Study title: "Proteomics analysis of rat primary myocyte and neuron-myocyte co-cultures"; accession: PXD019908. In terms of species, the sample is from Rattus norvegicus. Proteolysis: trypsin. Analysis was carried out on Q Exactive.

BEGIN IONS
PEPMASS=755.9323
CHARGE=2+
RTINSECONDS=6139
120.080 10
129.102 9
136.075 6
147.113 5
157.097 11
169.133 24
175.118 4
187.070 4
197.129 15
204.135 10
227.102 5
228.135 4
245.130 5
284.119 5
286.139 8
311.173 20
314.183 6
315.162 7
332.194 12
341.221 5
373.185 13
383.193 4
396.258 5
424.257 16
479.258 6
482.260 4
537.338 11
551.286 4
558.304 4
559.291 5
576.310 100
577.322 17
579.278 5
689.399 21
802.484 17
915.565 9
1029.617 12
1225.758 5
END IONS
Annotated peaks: 120.080 is imm. F, 129.102 is a2, 147.113 is y1, 157.097 is b2, 169.133 is int. PV-CO, 187.070 is int. GE, 197.129 is int. PV, 204.135 is y2, 227.102 is int. EP, 228.135 is int. NL, 245.130 is int. PF, 286.139 is b3, 311.173 is int. PVN, 314.183 is y3-H2O, 332.194 is y3, 341.221 is int. NLL, 373.185 is int. PFQ, 383.193 is b4, 424.257 is int. PVNL, 479.258 is y4, 482.260 is b5, 537.338 is int. PVNLL, 559.291 is y5-NH3, 576.310 is y5, 579.278 is b6-NH3, 689.399 is y6, 802.484 is y7, 915.565 is y8, 1029.617 is y9
Top hit: VGEPVNLLIPFQGK
Chance of being right: 99%
Elemental formula: C71H115N17O19
Precursor error: -3.6 ppm
Matched intensity: 87%
Cleavages seen: 12 of 13
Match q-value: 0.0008
Protein match: Myosin-binding protein C, cardiac-type (Mybpc3, P56741)
Residues: 987-1000
Residues the ladder does not order: V1-G2